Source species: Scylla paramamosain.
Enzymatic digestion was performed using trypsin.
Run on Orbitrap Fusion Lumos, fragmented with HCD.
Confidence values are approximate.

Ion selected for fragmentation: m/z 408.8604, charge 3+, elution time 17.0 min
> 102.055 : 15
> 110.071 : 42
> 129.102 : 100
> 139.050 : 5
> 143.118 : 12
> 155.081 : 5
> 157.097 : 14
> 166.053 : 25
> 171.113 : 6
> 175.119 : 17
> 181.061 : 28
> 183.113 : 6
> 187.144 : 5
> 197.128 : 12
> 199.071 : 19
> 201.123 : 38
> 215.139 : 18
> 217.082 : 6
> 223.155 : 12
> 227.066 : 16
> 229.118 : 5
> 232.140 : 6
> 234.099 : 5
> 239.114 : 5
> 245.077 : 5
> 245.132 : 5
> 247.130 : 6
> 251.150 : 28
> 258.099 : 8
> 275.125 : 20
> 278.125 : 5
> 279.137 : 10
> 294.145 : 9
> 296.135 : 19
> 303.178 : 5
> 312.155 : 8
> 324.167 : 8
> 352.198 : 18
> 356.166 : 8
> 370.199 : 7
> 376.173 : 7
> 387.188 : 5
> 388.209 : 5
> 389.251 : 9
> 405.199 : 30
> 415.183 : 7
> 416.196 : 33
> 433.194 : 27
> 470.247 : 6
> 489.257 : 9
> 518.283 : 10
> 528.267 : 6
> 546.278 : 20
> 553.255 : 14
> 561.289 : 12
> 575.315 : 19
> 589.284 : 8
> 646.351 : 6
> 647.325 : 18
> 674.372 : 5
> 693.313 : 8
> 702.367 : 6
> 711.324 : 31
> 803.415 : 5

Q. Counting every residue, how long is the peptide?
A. Peptide length = 11 residues.

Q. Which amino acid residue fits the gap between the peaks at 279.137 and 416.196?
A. Gap: 137.059 | Match: histidine (H) | Residue mass: 137.059

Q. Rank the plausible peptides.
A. EDIGVGTHHLM[+15.9949] (99%)

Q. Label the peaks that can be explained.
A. 166.053: y1, 279.137: y2, 416.196: y3, 553.255: y4, 711.324: y6, 356.166: y6++, 245.077: b2, 415.183: b4, 215.139: y2-CH4SO, 352.198: y3-CH4SO, 489.257: y4-CH4SO, 647.325: y6-CH4SO, 693.313: y6-H2O, 324.167: y6-CH4SO++, 803.415: y8-CH4SO, 227.066: b2-H2O, 102.055: a1, 217.082: a2, 387.188: a4, 278.125: internal GTH-H2O, 296.135: internal GTH, 376.173: internal THH, 388.209: internal HHL, 433.194: internal GTHH, 110.071: immonium H

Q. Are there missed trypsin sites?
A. None were missed.

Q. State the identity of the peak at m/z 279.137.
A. The ion at m/z 279.137 is y2, corresponding to the last 2 residues (LM), charge 1+.

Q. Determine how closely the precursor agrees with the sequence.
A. The error is -0.9 ppm, given a calculated m/z of 408.8608.